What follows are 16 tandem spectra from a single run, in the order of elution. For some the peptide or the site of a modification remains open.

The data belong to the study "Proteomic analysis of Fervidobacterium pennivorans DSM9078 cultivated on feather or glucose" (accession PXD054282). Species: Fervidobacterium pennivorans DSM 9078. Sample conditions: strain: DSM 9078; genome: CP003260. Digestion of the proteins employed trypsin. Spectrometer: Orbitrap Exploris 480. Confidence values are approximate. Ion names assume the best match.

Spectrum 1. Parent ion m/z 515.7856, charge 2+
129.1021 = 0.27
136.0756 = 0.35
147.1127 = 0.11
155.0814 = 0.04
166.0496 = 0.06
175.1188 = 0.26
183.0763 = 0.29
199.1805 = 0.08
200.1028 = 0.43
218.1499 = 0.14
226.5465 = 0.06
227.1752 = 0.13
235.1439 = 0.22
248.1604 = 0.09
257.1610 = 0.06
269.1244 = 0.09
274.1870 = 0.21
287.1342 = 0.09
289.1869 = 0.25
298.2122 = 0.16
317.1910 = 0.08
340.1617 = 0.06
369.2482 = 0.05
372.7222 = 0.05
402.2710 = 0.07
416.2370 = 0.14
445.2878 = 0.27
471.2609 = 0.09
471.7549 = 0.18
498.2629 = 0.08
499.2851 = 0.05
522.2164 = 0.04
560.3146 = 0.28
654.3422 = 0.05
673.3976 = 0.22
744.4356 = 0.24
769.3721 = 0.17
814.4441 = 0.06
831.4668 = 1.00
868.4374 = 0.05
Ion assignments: 831.4668 -> y8 | 200.1028 -> b2 | 183.0763 -> b2-NH3 | 560.3146 -> y5 | 445.2878 -> y4 | 175.1188 -> y1 | 744.4356 -> y7 | 673.3976 -> y6 | 471.7549 -> y9-NH3(2+) | 416.2370 -> y8(2+) | 287.1342 -> b3 | 471.2609 -> b5 | 269.1244 -> b3-H2O | 317.1910 -> y3 | 340.1617 -> b4-H2O | 814.4441 -> y8-NH3 | 372.7222 -> y7(2+)
Proposed sequence: AQSAIDKAAR - 99%
Monoisotopic mass: 1029.5567 Da
Precursor mass error: -0.1 ppm
Backbone bonds with an ion: 7 of 9
Species: Fervidobacterium pennivorans
Termini: one end was not made by the enzyme

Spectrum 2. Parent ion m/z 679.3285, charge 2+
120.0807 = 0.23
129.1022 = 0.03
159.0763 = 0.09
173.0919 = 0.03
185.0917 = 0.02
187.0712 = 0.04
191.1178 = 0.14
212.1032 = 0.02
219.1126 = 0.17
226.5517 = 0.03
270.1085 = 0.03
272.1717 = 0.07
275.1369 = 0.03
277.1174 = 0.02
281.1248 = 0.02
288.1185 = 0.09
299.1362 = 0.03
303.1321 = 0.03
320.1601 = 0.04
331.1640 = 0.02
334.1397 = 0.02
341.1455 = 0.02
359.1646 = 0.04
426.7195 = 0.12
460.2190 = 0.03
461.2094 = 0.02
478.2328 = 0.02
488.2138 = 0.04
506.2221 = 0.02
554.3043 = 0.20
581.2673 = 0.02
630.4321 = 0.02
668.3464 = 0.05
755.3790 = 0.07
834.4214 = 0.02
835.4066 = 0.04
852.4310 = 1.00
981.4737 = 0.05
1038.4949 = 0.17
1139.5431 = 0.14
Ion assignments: 852.4310 -> y8 | 120.0807 -> imm F | 554.3043 -> y5 | 1038.4949 -> y10 | 219.1126 -> b2 | 191.1178 -> a2 | 1139.5431 -> y11 | 426.7195 -> y8(2+) | 288.1185 -> int TGE | 159.0763 -> int TG | 755.3790 -> y7 | 272.1717 -> y2 | 981.4737 -> y9 | 668.3464 -> y6 | 488.2138 -> b5-H2O | 320.1601 -> b3 | 187.0712 -> int GE | 835.4066 -> y8-NH3 | 270.1085 -> int TGE-H2O | 173.0919 -> int AT | 299.1362 -> int PSN | 212.1032 -> int NP | 506.2221 -> b5 | 834.4214 -> y8-H2O | 478.2328 -> a5 | 281.1248 -> int PSN-H2O | 185.0917 -> int PS | 581.2673 -> int PSNPNA
Proposed sequence: FATGEPSNPNAPR - 99%
Monoisotopic mass: 1356.6422 Da
Precursor mass error: +0.2 ppm
Backbone bonds with an ion: 8 of 12
Species: Fervidobacterium pennivorans
Termini: one end was not made by the enzyme

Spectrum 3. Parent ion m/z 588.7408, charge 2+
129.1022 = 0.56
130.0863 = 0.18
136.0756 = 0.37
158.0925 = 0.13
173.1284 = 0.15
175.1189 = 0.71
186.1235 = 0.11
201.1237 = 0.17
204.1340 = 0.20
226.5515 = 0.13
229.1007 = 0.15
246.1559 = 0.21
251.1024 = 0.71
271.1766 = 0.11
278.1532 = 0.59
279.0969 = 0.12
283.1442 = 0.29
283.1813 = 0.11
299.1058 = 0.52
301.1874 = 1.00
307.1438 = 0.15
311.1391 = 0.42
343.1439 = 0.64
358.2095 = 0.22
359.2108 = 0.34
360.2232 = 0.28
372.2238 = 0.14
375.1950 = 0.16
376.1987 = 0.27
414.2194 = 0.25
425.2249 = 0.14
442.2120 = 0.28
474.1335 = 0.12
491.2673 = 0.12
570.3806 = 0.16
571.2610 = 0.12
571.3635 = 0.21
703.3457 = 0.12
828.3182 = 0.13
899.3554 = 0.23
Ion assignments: 301.1874 -> y3 | 129.1022 -> y1-H2O | 299.1058 -> a2 | 136.0756 -> imm Y | 204.1340 -> y2 | 130.0863 -> y1-NH3 | 372.2238 -> y4 | 703.3457 -> y7 | 474.1335 -> b3 | 186.1235 -> y2-H2O
Proposed sequence: M[+31.9898]YM[+15.9949]EMAAPGK - 40%

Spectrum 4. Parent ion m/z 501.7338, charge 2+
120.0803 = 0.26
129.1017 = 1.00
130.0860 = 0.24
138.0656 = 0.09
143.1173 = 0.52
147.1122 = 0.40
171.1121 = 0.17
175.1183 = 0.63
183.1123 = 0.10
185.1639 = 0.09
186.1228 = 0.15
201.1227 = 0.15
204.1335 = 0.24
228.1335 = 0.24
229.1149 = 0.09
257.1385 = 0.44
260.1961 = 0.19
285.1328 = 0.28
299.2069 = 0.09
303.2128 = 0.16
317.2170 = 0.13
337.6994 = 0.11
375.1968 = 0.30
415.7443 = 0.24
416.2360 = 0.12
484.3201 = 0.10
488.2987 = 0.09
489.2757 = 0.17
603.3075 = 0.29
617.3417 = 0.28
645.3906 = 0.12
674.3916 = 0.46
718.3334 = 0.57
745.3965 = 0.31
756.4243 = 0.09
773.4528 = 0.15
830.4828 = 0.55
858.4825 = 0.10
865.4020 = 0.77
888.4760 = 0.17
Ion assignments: 865.4020 -> y7 | 175.1183 -> y1 | 718.3334 -> y6 | 257.1385 -> a2 | 375.1968 -> y3 | 603.3075 -> y5 | 285.1328 -> b2 | 120.0803 -> imm F
Proposed sequence: HFDLDAER - 99%
Monoisotopic mass: 1001.4567 Da
Precursor mass error: -3.6 ppm
Backbone bonds with an ion: 5 of 7
Species: Fervidobacterium pennivorans
Termini: one end was not made by the enzyme

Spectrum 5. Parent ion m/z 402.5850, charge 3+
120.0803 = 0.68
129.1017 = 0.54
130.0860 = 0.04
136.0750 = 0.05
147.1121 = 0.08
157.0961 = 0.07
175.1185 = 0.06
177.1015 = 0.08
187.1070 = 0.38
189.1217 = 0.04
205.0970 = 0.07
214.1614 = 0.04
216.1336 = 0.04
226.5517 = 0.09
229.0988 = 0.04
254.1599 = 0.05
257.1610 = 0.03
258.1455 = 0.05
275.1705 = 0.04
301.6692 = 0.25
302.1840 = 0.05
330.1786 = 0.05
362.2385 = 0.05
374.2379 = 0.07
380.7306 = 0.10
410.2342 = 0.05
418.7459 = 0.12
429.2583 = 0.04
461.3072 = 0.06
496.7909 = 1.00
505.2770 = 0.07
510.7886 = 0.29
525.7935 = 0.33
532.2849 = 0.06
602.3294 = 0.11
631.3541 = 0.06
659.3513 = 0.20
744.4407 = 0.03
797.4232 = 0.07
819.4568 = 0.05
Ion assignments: 120.0803 -> imm F | 129.1017 -> y1-H2O | 147.1121 -> y1 | 631.3541 -> b5 | 461.3072 -> y4 | 532.2849 -> b4 | 362.2385 -> y3 | 130.0860 -> y1-NH3 | 744.4407 -> b6
Proposed sequence: FLRDVLVSKK via the M+1 peak - 80%

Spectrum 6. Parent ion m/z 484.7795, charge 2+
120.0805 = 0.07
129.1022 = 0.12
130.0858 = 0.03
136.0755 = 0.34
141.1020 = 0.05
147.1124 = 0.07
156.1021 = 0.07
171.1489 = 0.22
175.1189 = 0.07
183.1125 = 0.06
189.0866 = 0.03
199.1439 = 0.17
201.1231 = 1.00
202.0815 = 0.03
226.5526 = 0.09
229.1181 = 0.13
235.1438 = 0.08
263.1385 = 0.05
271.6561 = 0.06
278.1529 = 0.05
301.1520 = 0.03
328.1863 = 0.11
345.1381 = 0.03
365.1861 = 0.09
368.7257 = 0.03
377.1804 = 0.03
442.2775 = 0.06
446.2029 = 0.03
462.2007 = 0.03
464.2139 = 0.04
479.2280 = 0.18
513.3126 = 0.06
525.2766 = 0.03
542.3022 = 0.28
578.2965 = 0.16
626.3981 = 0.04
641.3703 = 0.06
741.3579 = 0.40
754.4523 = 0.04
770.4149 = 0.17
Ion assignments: 542.3022 -> y5 | 171.1489 -> a2 | 770.4149 -> y7 | 199.1439 -> b2 | 328.1863 -> b3 | 175.1189 -> y1 | 271.6561 -> y5(2+) | 641.3703 -> y6 | 525.2766 -> y5-NH3
Proposed sequence: VVEVPGVNR - 98%
Monoisotopic mass: 967.5451 Da
Precursor mass error: -0.7 ppm
Backbone bonds with an ion: 4 of 8
Species: Fervidobacterium pennivorans
Termini: one end was not made by the enzyme

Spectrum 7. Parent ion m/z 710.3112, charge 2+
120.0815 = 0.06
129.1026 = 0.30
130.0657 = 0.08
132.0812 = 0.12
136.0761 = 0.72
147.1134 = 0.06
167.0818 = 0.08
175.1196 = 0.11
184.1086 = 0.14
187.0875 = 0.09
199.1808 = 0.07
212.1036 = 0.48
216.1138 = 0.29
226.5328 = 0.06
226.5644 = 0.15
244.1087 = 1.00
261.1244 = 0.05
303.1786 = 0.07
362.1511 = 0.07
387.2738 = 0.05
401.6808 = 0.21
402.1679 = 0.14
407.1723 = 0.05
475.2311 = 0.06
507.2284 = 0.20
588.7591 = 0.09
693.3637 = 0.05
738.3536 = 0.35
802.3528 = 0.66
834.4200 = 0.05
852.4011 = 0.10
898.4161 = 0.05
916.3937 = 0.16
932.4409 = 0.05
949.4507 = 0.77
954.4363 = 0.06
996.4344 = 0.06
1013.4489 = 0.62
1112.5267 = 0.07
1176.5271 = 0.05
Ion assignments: 244.1087 -> b2 | 949.4507 -> y9-CH4SO | 136.0761 -> imm Y | 802.3528 -> y7 | 1013.4489 -> y9 | 212.1036 -> int PN | 738.3536 -> y7-CH4SO | 216.1138 -> a2 | 401.6808 -> y7(2+) | 507.2284 -> y9(2+) | 916.3937 -> y8 | 184.1086 -> int PN-CO | 852.4011 -> y8-CH4SO | 588.7591 -> y10(2+) | 475.2311 -> y9-CH4SO(2+) | 261.1244 -> int YP | 407.1723 -> b3
Proposed sequence: GWYPNPM[+15.9949]RPGND - 75%

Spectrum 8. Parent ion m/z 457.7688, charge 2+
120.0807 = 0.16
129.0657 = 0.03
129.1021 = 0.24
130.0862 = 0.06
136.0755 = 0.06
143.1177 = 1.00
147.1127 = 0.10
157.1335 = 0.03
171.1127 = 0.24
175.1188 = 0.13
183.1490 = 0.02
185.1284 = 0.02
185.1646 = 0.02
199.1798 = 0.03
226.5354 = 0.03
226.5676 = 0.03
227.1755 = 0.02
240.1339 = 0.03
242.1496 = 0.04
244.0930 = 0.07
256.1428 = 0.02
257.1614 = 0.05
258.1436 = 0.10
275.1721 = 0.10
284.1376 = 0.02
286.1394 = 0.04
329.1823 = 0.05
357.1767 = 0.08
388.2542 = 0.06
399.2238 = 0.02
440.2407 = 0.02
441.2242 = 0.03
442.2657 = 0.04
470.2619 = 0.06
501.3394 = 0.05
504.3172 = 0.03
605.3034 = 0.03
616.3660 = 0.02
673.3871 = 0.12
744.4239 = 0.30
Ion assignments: 143.1177 -> a2 | 744.4239 -> y7 | 129.1021 -> y1-H2O | 171.1127 -> b2 | 673.3871 -> y6 | 147.1127 -> y1 | 275.1721 -> y2 | 258.1436 -> y2-NH3 | 357.1767 -> int IAGD | 244.0930 -> int AGD | 130.0862 -> y1-NH3 | 388.2542 -> y3 | 470.2619 -> int DLLQ | 257.1614 -> y2-H2O | 501.3394 -> y4 | 286.1394 -> int GDL | 242.1496 -> b3 | 157.1335 -> int IA-CO | 199.1798 -> int LL-CO | 129.0657 -> int AG | 399.2238 -> int GDLL | 185.1284 -> int IA | 616.3660 -> y5 | 227.1755 -> int LL
Proposed sequence: GIAGDLLQK - 99%
Monoisotopic mass: 913.5233 Da
Precursor mass error: -0.3 ppm
Backbone bonds with an ion: 7 of 8
Species: Fervidobacterium pennivorans
Termini: one end was not made by the enzyme

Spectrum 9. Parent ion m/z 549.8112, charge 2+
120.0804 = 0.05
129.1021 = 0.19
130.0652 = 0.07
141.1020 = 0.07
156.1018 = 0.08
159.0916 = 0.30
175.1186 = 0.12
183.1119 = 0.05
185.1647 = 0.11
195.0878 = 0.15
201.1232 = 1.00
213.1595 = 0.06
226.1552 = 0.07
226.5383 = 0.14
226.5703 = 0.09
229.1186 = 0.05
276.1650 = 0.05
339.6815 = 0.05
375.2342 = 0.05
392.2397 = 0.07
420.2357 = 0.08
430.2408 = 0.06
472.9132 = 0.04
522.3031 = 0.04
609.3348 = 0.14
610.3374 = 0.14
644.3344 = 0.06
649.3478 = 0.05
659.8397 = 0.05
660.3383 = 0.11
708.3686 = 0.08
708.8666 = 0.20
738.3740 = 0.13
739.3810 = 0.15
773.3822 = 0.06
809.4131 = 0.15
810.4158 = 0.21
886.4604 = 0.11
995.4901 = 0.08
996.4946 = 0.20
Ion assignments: 175.1186 -> y1 | 185.1647 -> a2 | 886.4604 -> y8 | 213.1595 -> b2 | 644.3344 -> y6 | 430.2408 -> y4 | 773.3822 -> y7
Proposed sequence: VILEVDTPGR - 90%
Monoisotopic mass: 1097.6081 Da
Precursor mass error: -0.2 ppm
Backbone bonds with an ion: 5 of 9
Species: Fervidobacterium pennivorans
Termini: one end was not made by the enzyme

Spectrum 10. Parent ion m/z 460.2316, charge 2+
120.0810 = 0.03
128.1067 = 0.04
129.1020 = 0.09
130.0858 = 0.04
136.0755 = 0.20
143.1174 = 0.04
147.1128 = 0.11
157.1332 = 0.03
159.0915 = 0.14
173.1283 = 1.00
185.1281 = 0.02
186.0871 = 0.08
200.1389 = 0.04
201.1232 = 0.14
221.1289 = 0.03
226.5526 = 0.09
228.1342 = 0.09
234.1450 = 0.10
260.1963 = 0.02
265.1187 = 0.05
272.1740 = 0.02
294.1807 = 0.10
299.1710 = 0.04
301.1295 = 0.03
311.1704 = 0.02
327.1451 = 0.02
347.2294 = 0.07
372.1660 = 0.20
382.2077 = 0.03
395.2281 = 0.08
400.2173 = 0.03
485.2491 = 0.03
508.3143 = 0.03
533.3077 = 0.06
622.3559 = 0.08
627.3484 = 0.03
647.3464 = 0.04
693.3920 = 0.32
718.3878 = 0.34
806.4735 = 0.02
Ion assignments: 136.0755 -> imm Y | 147.1128 -> y1 | 129.1020 -> y1-H2O | 265.1187 -> a2 | 130.0858 -> y1-NH3 | 120.0810 -> imm F | 627.3484 -> y5 | 260.1963 -> y2
Proposed sequence: YEFGYIK - 55%

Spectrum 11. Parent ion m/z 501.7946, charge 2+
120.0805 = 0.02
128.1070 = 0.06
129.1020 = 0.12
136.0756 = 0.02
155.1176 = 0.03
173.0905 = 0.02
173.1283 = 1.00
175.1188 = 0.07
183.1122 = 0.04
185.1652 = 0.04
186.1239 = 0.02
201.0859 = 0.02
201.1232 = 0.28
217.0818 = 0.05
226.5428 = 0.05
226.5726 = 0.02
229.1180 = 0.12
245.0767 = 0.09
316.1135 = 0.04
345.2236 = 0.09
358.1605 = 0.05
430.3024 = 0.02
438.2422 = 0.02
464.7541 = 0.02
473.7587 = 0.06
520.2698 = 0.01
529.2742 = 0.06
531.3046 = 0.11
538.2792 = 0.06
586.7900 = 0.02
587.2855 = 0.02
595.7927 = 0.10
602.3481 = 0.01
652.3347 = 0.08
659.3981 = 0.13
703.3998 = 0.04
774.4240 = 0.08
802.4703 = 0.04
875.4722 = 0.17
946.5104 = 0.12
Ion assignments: 173.1283 -> a2 | 201.1232 -> b2 | 229.1180 -> int DL | 802.4703 -> y8 | 703.3998 -> y7 | 183.1122 -> b2-H2O | 186.1239 -> int GK | 430.3024 -> y4 | 602.3481 -> y6
Proposed sequence: SIVTGDLGKL - 80%

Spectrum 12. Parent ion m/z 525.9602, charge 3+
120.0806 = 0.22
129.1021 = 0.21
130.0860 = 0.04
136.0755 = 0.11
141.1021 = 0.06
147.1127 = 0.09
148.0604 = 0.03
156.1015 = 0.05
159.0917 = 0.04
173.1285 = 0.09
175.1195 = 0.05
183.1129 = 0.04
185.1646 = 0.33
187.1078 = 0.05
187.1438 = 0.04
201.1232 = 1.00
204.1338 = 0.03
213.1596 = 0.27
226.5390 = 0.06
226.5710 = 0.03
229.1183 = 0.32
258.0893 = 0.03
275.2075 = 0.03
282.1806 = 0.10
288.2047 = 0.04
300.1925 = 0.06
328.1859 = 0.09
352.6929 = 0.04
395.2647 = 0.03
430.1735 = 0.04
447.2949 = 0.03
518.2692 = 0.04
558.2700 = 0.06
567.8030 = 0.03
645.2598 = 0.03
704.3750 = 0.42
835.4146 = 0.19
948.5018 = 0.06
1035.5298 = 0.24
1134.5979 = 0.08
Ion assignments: 201.1232 -> a2 | 704.3750 -> y6 | 185.1646 -> int IV-CO | 229.1183 -> b2 | 213.1596 -> int IV | 1035.5298 -> y9 | 129.1021 -> y1-H2O | 835.4146 -> y7 | 328.1859 -> b3 | 147.1127 -> y1 | 1134.5979 -> y10 | 300.1925 -> a3 | 948.5018 -> y8 | 558.2700 -> int PC[+57.0215]TAK | 187.1078 -> int VS | 518.2692 -> y9(2+) | 130.0860 -> y1-NH3 | 430.1735 -> int PC[+57.0215]TA | 352.6929 -> y6(2+) | 447.2949 -> y4 | 567.8030 -> y10(2+) | 275.2075 -> y2 | 258.0893 -> int PC[+57.0215]
Proposed sequence: DIVLVSIMPC[+57.0215]TAKK via the M+1 peak - 99%
Monoisotopic mass: 1573.8572 Da
Backbone bonds with an ion: 10 of 13
Species: Fervidobacterium pennivorans

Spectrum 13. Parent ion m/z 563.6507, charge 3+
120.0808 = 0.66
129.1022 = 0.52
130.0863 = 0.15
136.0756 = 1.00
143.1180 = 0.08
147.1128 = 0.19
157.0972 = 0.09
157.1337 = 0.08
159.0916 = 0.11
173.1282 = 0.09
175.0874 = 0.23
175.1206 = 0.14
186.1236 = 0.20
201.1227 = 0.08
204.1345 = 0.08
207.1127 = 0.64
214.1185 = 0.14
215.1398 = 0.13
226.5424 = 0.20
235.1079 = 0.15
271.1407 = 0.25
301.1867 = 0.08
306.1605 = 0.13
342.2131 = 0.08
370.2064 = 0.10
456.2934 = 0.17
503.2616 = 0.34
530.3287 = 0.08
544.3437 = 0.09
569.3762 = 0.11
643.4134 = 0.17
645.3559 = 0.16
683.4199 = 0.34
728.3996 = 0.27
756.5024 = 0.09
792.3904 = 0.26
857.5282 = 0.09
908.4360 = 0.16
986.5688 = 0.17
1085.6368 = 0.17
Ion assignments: 136.0756 -> imm Y | 207.1127 -> a2 | 129.1022 -> y1-H2O | 503.2616 -> y4 | 271.1407 -> int GVN | 186.1236 -> y2-H2O | 147.1128 -> y1 | 986.5688 -> y8 | 1085.6368 -> y9 | 235.1079 -> b2 | 130.0863 -> y1-NH3 | 159.0916 -> imm W | 370.2064 -> int GVNV | 857.5282 -> y7 | 204.1345 -> y2
Proposed sequence: AYGVNVVEIKLPW[+15.9949]GK - 70%

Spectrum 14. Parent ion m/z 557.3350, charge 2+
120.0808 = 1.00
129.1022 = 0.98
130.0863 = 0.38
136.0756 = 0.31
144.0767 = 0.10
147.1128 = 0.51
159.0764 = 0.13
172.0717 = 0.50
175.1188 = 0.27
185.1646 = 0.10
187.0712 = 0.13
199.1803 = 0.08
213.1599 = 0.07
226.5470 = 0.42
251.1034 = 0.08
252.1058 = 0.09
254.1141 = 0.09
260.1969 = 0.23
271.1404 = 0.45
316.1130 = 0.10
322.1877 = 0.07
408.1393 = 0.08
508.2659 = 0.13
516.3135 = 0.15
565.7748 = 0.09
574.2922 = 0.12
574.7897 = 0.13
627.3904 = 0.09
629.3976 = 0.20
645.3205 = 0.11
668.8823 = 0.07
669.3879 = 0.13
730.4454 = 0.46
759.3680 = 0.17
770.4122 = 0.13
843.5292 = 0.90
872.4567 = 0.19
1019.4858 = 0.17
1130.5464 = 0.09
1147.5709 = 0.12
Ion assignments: 843.5292 -> y7 | 172.0717 -> b2 | 730.4454 -> y6 | 271.1404 -> b3 | 175.1188 -> y1 | 629.3976 -> y5 | 516.3135 -> y4 | 144.0767 -> a2 | 254.1141 -> b3-NH3
Proposed sequence: NGVLTLVLER - 99%
Monoisotopic mass: 1112.6554 Da
Precursor mass error: +0.1 ppm
Backbone bonds with an ion: 6 of 9
Species: Fervidobacterium pennivorans
Termini: one end was not made by the enzyme

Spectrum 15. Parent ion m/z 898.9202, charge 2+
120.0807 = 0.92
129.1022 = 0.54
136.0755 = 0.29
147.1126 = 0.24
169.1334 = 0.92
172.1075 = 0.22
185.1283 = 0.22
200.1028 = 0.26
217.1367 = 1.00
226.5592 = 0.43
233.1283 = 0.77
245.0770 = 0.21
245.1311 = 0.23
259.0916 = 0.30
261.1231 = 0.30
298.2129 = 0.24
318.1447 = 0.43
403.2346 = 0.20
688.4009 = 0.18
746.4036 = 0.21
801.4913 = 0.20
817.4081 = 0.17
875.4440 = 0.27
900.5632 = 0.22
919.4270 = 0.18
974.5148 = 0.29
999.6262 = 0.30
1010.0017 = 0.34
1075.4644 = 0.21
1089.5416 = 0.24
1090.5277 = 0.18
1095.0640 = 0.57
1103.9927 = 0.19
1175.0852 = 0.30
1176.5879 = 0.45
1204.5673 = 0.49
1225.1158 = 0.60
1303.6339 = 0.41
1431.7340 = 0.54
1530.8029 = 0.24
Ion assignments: no assignments
Proposed sequence: no confident match

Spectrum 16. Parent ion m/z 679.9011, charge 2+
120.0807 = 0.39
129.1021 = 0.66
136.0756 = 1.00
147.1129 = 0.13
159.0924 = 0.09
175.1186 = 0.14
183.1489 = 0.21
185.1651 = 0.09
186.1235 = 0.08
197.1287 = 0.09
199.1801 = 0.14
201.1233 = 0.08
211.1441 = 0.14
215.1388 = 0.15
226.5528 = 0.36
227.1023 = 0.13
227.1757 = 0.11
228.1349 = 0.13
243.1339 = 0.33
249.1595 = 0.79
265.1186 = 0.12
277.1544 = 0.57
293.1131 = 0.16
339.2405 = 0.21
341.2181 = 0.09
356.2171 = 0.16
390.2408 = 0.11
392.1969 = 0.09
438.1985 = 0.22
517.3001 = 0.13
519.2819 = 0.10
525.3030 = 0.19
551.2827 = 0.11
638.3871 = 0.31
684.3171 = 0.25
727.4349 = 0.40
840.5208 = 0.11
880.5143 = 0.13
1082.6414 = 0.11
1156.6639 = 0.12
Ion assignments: 136.0756 -> imm Y | 249.1595 -> a2 | 277.1544 -> b2 | 727.4349 -> y7 | 638.3871 -> int PLKADI | 339.2405 -> int PLK | 525.3030 -> int PLKAD | 356.2171 -> int LLE | 517.3001 -> y5 | 1156.6639 -> b10 | 390.2408 -> b3 | 840.5208 -> y8 | 1082.6414 -> y10 | 519.2819 -> b4
Proposed sequence: YLLELPLKADIA - 99%
Monoisotopic mass: 1357.7857 Da
Precursor mass error: +1.4 ppm
Backbone bonds with an ion: 6 of 11
Species: Fervidobacterium pennivorans
Termini: one end was not made by the enzyme